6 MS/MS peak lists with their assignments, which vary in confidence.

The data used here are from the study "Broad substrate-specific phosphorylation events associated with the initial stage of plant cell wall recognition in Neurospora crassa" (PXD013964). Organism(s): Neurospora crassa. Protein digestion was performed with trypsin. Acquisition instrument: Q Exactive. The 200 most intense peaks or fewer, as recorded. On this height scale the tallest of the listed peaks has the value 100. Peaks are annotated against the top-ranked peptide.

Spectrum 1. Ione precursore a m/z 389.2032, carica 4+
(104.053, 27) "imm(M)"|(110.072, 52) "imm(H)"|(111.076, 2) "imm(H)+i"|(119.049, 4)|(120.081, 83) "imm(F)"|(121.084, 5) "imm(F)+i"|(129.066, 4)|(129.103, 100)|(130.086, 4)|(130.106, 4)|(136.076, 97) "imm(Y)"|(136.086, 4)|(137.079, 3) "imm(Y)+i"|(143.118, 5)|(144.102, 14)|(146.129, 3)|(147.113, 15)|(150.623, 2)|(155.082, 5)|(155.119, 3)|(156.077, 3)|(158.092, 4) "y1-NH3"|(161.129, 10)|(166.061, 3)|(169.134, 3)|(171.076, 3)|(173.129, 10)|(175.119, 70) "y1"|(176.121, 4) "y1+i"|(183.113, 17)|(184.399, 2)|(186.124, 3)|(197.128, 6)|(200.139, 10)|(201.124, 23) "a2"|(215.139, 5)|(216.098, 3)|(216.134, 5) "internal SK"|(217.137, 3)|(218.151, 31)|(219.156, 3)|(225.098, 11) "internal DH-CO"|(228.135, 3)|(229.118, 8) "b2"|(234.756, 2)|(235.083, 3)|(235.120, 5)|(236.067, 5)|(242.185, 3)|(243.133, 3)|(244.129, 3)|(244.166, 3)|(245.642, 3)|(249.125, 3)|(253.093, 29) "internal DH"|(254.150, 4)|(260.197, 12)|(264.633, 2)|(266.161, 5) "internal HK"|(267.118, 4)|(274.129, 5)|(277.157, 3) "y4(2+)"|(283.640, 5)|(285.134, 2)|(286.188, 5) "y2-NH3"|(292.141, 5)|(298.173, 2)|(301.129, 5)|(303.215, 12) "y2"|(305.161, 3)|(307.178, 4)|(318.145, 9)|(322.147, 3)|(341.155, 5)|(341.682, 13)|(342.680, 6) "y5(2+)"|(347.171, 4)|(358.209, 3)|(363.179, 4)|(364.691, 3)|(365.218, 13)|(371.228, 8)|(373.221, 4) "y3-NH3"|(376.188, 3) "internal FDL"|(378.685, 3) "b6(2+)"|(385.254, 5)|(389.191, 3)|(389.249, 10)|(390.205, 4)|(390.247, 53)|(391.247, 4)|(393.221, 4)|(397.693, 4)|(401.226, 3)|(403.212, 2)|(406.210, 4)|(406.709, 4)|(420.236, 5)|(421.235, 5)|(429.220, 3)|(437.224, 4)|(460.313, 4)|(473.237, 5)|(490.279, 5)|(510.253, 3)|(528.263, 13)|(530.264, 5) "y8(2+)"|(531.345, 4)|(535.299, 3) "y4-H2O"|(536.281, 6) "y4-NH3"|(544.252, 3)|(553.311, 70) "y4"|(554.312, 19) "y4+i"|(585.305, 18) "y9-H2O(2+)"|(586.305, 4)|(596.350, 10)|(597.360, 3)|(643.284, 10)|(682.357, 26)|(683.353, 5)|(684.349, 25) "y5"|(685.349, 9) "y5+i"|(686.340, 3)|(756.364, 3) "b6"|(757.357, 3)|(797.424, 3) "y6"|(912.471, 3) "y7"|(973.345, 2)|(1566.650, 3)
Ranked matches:
#1 LDHKFDLMYSKR selected as M+1	almost certain, 99%
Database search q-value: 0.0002

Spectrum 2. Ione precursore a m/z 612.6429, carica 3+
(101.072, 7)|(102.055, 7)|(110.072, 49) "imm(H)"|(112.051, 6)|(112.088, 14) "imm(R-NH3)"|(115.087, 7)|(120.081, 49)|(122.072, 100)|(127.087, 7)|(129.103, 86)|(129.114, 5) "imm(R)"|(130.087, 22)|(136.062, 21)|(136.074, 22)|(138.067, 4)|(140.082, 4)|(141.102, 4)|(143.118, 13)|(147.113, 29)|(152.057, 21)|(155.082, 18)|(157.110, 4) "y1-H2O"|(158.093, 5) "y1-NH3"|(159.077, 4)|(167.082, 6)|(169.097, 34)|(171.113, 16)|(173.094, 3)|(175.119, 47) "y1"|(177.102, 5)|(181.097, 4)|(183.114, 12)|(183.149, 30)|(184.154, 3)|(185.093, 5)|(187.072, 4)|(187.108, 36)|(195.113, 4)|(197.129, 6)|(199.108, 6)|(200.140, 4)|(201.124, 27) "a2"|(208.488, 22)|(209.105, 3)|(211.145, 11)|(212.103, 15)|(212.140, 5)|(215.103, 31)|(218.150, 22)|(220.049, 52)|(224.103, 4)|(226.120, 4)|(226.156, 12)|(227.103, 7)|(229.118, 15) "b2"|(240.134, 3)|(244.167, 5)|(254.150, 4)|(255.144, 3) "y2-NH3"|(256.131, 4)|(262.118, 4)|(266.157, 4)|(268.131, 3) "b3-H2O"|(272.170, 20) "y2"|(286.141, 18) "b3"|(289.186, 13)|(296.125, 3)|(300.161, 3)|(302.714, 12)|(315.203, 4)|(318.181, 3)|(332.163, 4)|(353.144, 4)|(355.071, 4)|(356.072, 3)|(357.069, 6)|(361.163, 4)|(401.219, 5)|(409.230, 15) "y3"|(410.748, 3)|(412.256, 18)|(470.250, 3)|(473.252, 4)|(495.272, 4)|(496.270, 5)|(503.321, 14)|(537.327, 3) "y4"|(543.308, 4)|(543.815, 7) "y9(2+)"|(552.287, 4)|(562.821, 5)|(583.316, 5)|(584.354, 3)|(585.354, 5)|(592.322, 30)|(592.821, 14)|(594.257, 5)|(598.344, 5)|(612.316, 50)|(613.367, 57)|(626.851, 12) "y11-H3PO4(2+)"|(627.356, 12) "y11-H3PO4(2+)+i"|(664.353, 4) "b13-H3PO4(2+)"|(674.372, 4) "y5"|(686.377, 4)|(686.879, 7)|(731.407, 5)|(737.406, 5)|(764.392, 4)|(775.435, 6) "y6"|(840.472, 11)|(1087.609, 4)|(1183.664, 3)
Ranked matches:
#1 IDGPTPS(+79.97)PTITHKHPR selected as M+2	more likely than not, 75%
#2 IDGPT(+79.97)PSPTITHKHPR selected as M+2	less likely, 5%
Positional isomers that this scan does not fully resolve.

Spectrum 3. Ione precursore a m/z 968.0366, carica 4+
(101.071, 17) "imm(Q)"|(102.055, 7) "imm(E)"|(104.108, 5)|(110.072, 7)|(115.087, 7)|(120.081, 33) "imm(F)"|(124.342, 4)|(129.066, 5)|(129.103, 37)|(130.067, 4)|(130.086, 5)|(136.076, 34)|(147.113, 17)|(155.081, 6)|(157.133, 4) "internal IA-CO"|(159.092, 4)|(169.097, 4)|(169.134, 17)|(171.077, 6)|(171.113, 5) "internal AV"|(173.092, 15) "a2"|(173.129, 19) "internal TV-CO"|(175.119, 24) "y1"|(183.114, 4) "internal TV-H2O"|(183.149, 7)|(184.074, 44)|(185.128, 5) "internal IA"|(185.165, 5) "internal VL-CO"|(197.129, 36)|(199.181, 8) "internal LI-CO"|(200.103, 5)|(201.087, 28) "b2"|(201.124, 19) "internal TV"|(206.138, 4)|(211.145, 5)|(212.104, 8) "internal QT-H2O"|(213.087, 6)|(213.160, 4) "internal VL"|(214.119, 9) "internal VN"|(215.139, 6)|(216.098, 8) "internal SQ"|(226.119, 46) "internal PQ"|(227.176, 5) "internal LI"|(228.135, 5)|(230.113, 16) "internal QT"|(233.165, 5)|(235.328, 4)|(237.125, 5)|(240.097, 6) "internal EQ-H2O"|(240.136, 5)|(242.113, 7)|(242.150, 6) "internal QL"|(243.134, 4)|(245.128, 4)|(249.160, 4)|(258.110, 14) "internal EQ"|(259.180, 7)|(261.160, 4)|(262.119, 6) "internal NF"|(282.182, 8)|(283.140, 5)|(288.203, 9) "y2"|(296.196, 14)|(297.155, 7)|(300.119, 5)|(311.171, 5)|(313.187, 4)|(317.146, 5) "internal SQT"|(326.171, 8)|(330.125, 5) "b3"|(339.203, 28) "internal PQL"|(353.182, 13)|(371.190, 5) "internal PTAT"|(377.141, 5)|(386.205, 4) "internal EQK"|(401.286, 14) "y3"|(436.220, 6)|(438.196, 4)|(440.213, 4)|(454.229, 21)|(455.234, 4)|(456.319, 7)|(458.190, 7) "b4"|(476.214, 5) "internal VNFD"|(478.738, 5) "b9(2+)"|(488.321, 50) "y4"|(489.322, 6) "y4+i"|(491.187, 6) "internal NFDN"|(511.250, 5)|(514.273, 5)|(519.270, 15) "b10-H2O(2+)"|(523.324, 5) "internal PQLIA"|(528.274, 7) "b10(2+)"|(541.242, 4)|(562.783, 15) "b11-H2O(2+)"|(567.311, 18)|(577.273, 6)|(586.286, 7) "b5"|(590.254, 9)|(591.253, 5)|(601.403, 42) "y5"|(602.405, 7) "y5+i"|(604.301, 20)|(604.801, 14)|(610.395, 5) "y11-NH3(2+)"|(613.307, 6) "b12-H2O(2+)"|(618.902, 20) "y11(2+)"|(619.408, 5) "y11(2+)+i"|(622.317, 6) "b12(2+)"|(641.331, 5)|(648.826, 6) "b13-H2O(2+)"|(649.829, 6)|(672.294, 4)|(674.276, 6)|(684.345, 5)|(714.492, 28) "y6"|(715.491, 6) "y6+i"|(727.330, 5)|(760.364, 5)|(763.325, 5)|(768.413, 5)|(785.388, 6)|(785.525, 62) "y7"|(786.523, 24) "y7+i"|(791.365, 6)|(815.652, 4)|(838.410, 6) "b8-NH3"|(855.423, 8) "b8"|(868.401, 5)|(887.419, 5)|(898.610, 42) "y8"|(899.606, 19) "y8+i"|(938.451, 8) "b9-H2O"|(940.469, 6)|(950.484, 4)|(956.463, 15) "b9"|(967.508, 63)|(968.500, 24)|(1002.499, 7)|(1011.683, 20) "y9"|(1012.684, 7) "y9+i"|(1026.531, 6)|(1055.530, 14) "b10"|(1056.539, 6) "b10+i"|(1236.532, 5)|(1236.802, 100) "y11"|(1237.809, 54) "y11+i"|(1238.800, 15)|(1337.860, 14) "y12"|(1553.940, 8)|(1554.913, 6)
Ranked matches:
#1 AEEQKPTATVSTAVNFDNVTVLSQTPQLIALLSIIR selected as M+1	more likely than not, 65%
#2 AEEQKPTATVSTAVN(+0.98)FDNVTVLSQTPQLIALLSIIR	less likely, 20%
#3 AEEQKPTATVSTAVNFDN(+0.98)VTVLSQTPQLIALLSIIR	less likely, 5%
The 1 Da shift has two readings: isotope or deamidation.

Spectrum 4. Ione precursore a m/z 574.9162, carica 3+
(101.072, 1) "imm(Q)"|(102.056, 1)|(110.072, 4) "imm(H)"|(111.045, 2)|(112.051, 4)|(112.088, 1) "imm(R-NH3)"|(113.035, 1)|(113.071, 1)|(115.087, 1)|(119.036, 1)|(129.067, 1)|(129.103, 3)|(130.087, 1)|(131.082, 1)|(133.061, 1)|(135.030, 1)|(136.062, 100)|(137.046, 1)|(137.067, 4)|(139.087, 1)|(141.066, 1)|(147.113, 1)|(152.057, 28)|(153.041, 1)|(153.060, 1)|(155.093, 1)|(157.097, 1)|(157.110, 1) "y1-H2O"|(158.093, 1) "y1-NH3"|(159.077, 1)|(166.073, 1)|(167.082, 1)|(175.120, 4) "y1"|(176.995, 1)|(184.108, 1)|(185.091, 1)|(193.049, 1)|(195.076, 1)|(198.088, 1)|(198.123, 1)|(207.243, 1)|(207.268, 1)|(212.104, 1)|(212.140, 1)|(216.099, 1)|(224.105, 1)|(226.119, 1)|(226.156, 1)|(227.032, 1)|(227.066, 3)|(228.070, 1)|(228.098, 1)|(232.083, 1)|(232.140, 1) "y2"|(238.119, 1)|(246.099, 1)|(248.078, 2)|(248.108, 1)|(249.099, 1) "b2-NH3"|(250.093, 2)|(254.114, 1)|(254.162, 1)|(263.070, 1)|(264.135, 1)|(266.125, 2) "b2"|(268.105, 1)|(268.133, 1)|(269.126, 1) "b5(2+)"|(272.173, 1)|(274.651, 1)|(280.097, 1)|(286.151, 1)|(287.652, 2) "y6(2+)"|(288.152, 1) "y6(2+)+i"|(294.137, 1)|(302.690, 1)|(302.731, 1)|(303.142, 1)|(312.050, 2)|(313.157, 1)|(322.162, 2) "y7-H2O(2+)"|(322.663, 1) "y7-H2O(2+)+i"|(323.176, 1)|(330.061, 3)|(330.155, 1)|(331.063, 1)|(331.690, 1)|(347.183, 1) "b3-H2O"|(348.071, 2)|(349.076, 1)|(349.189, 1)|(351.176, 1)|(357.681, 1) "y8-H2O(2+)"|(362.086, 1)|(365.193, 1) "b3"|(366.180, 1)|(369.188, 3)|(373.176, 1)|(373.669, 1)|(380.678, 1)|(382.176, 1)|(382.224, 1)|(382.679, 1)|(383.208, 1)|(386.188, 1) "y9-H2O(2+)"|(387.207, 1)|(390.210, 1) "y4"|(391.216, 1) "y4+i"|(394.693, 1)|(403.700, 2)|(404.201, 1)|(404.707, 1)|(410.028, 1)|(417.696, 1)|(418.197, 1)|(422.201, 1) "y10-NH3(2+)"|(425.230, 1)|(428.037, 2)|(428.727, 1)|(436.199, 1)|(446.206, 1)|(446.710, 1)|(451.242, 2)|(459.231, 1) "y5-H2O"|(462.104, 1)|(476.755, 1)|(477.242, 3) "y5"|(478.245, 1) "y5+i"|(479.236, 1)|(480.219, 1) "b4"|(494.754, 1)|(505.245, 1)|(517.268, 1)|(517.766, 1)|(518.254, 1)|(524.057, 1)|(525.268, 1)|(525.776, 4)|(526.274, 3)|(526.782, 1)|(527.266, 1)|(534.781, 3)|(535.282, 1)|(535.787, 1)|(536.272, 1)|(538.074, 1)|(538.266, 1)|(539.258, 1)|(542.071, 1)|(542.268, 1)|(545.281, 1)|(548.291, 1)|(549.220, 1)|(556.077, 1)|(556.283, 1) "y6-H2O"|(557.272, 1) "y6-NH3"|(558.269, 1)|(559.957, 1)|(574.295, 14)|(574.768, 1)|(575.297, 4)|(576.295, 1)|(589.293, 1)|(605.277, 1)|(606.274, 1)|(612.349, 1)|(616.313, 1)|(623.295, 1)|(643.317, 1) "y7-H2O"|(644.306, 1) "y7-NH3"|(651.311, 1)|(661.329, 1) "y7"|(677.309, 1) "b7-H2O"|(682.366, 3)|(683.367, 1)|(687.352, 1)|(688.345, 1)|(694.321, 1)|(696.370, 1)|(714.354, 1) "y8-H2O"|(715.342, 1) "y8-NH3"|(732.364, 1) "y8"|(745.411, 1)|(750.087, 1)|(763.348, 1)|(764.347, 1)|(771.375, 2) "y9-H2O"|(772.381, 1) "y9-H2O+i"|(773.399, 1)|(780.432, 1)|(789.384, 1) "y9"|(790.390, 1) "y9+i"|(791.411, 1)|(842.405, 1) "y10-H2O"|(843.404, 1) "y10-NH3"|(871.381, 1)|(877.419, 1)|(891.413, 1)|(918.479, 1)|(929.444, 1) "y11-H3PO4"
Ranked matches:
#1 HQVN(+0.98)GSAS(+79.97)AGASPSGTGR selected as M+1	less likely, 35%
#2 HQVNGSAS(+79.97)AGASPSGTGR selected as M+2	less likely, 25%
#3 HQVNGSASAGAS(+79.97)PSGTGR selected as M+2	less likely, 20%
#4 HQVNGS(+79.97)ASAGASPSGTGR selected as M+2	less likely, 10%

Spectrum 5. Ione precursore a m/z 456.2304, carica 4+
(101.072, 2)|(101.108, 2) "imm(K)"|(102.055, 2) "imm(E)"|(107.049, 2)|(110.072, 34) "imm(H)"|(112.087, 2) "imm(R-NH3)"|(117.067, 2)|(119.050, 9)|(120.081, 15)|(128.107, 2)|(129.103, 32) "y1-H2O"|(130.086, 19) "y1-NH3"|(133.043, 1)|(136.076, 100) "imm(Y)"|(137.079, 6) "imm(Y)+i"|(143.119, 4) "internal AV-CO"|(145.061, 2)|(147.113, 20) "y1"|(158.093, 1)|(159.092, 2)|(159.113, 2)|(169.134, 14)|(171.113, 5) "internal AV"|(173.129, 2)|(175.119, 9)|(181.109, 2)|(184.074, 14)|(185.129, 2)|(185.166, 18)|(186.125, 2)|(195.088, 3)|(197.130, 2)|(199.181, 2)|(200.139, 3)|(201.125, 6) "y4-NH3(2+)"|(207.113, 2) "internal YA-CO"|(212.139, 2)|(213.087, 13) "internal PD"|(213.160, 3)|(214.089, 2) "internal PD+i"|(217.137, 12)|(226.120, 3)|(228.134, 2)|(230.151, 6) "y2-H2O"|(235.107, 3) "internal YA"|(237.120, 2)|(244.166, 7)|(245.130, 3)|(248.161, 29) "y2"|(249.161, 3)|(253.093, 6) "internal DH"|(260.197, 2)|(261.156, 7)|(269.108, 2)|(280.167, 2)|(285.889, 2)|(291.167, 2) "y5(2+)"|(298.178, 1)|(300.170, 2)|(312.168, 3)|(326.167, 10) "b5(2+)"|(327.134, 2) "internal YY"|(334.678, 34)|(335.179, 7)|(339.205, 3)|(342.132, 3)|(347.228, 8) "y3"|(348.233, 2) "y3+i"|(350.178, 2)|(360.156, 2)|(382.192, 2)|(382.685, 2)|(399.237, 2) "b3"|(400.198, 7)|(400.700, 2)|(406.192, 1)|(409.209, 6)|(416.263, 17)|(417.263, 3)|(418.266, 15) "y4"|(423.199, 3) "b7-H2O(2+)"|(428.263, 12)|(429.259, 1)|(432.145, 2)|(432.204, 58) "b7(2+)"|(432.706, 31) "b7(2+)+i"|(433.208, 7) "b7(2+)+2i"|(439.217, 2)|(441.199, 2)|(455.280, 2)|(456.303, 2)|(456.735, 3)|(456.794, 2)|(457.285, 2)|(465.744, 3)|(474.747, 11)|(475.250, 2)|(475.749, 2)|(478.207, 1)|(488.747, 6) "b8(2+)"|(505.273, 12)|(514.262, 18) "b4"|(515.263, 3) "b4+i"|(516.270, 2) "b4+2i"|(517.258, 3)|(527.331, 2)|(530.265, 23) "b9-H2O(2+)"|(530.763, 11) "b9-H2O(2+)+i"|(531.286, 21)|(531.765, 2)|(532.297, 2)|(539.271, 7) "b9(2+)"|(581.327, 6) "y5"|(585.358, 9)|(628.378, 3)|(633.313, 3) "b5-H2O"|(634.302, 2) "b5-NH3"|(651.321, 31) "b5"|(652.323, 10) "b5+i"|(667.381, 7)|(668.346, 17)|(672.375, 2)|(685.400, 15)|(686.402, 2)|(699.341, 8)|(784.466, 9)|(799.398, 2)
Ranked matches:
#1 RIEDHPDITYYAVTK selected as M+1	highly likely, 90%
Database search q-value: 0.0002

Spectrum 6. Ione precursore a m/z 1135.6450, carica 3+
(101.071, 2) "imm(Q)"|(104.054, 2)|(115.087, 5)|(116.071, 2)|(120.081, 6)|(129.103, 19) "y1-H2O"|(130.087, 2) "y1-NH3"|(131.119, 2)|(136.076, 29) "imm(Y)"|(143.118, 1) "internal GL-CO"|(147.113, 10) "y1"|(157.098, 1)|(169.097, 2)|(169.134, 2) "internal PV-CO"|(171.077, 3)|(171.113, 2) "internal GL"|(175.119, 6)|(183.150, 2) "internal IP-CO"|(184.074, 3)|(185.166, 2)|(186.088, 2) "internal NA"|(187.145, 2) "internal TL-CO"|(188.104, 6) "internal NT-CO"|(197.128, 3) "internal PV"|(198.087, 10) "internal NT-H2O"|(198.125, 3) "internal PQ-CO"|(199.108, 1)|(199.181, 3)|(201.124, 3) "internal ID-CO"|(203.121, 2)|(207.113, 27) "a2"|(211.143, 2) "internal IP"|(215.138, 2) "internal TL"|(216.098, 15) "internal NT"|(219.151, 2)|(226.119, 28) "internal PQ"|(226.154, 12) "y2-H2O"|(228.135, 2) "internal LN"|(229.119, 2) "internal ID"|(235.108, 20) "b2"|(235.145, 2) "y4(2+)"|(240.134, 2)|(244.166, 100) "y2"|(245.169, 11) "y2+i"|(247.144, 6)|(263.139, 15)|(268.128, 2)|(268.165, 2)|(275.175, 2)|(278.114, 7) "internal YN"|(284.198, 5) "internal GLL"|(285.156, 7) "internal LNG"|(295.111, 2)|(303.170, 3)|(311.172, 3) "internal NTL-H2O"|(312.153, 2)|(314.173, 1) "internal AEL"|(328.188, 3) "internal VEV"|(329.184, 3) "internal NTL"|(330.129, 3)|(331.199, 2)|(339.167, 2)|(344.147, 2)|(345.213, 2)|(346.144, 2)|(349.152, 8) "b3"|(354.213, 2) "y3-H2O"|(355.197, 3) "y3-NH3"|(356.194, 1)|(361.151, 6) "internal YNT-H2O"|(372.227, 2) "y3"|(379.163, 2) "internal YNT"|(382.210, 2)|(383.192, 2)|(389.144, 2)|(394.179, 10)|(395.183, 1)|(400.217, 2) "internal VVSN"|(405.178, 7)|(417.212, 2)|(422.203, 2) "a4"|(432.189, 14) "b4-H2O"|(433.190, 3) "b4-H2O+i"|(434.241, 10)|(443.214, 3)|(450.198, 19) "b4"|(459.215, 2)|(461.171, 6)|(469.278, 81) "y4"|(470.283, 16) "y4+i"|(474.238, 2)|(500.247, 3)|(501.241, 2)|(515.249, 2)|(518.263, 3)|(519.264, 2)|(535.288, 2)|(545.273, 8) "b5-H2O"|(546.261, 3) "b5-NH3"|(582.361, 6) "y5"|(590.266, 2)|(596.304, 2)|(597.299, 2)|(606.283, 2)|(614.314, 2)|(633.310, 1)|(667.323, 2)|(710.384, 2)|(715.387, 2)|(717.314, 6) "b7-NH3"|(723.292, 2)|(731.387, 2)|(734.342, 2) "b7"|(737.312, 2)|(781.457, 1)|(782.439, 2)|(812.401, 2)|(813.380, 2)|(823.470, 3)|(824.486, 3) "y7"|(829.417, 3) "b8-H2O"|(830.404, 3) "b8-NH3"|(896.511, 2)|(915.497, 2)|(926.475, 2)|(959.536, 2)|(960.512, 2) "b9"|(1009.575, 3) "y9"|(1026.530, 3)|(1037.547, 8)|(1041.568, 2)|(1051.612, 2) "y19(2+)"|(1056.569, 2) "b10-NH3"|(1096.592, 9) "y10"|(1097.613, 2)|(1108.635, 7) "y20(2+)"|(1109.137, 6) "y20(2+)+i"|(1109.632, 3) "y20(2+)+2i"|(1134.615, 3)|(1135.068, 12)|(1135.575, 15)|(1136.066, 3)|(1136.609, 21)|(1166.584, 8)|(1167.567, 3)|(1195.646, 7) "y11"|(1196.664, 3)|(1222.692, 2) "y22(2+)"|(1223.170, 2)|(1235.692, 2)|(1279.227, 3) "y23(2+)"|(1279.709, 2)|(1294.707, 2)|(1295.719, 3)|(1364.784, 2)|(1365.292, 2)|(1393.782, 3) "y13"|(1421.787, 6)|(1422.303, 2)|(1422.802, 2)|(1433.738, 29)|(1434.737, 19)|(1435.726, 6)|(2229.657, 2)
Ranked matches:
#1 AYNTLNGLLIDNRPVKVEVVVSNAELIPQPK selected as M+1	highly likely, 95%
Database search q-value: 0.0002